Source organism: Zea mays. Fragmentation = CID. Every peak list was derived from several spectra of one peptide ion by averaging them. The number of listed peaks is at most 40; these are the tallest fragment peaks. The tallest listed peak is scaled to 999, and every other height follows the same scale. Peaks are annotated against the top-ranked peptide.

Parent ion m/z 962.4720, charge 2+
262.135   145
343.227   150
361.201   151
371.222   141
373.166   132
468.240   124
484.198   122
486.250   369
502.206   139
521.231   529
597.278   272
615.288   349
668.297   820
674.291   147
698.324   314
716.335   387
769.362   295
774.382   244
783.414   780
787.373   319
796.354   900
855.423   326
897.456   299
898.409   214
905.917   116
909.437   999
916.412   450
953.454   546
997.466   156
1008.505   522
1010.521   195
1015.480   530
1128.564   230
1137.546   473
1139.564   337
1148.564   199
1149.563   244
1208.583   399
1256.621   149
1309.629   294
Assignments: 262.135 [y2+] | 343.227 [a4+] | 361.201 [y3+] | 371.222 [b4+] | 373.166 [int(GSID)] | 468.240 [b5-H2O+] | 486.250 [b5+] | 521.231 [y4+] | 597.278 [b6-H2O+] | 615.288 [b6+] | 668.297 [y5+] | 698.324 [b7-H2O+] | 716.335 [b7+] | 769.362 [b8-H2O+] | 787.373 [b8+] | 796.354 [y6+] | 898.409 [b9-H2O+] | 905.917 [y16++] | 909.437 [y7+] | 916.412 [b9+] | 953.454 [parent-H2O++] | 997.466 [b10-H2O+] | 1008.505 [y8+] | 1015.480 [b10+] | 1128.564 [b11+] | 1137.546 [y9+] | 1208.583 [y10+] | 1256.621 [b12+] | 1309.629 [y11+]
Candidate sequences:
* IGSIDETAEVLQFC[Carbamidomethyl]VDK (near certain)
Modifications: carbamidomethylation on C14
Cleavages seen: 13 of 16
Protein: Probable cinnamyl alcohol dehydrogenase (CAD, O24562)
Order taken from the database: G2-I4, D16-K17